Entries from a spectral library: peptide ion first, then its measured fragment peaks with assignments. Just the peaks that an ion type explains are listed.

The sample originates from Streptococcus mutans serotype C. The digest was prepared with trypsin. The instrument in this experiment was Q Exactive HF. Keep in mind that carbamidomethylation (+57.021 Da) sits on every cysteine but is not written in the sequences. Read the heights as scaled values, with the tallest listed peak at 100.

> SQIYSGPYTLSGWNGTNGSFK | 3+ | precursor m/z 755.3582
159.091 39 imm(W)
199.071 8 b_2-17
216.097 100 b_2
233.128 11 internal-PY-28
244.108 7 internal-GW
261.123 5 internal-PY
294.181 11 y_2
318.144 5 internal-GPY
329.181 28 b_3
344.159 13 internal-PYT-18
362.170 6 internal-PYT
381.214 6 y_3
387.164 4 internal-NGTN
419.192 5 internal-GPYT
438.235 12 y_4
492.248 5 b_4
535.252 5 y_5-17
552.278 16 y_5
618.286 5 b_6-18
619.304 6 internal-PYTLSG
636.298 8 b_6
653.323 12 y_6
692.332 5 y_7-18
710.345 48 y_7
806.379 6 y_8-18
807.363 15 y_8-17
824.388 50 y_8
896.414 5 b_8
979.450 9 b_9-18
993.441 5 y_9-17
997.461 7 b_9
1010.467 20 y_9
1049.483 4 y_10-18
1050.463 7 y_10-17
1067.488 41 y_10
1136.515 7 y_11-18
1137.501 12 y_11-17
1154.521 52 y_11
1250.581 5 y_12-17
1267.604 13 y_12
1368.655 8 y_13
Confidence: firm, 99%

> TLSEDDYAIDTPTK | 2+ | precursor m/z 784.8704
129.102 3 y_1-18
187.144 100 a_2
189.087 4 internal-SE-28
215.139 24 b_2
217.082 5 internal-SE
302.171 4 b_3
332.109 4 internal-SED
345.213 27 y_3
446.260 20 y_4
561.286 13 y_5
674.375 11 y_6
745.403 14 y_7
908.468 12 y_8
1023.497 5 y_9
1138.526 19 y_10
1267.566 4 y_11
1354.597 31 y_12
Confidence: firm, 99%

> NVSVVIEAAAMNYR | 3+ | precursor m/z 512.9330
136.076 66 imm(Y)
159.113 18 internal-VS-28
169.097 26 internal-VS-18
175.119 33 y_1
185.164 16 internal-VI-28
186.123 100 a_2
187.108 42 internal-VS
213.160 9 internal-VI
214.119 60 b_2
215.141 10 internal-IE-28
243.133 11 internal-IE
283.140 35 b_3-18
286.175 28 internal-VSV
382.208 33 b_4-18
383.195 10 b_4-17
435.200 12 y_3-17
452.225 42 y_3
499.284 29 b_5
583.265 83 y_4
654.300 93 y_5
725.339 72 y_6
796.382 77 y_7
907.419 12 y_8-18
925.413 45 y_8
Confidence: firm, 99%